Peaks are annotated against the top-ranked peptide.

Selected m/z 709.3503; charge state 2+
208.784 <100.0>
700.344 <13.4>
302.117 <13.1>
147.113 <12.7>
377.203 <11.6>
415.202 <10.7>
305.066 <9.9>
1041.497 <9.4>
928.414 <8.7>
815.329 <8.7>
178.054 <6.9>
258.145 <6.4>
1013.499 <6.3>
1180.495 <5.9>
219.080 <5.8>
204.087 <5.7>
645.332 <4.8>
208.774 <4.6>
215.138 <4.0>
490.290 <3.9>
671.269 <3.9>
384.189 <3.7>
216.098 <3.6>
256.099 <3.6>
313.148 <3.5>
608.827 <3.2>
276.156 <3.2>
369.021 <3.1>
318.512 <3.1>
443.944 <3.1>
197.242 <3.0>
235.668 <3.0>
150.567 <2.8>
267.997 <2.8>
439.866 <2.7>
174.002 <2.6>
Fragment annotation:
y1 +K 147.113
y2 +E 276.156
y3 +T 377.203
y4 +L 490.290
b7 815.329
b8 +L 928.414
b9 +L 1041.497
y2-18 258.145
a9 1013.499
prec-18^2 700.344
Potential peptides:
  ERDEGNNLLTEK 90%
Formula: C57H96N18O24
Protein's organism: Mus musculus
Residues whose order the peaks leave open: E1-N7

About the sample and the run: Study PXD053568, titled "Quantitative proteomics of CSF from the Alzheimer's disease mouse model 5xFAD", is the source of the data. Material from Mus musculus was analysed. Experimental condition: material: cerebrospinal fluid. Enzyme used for proteolysis: trypsin. Spectra from Q Exactive HF, fragmentation method HCD.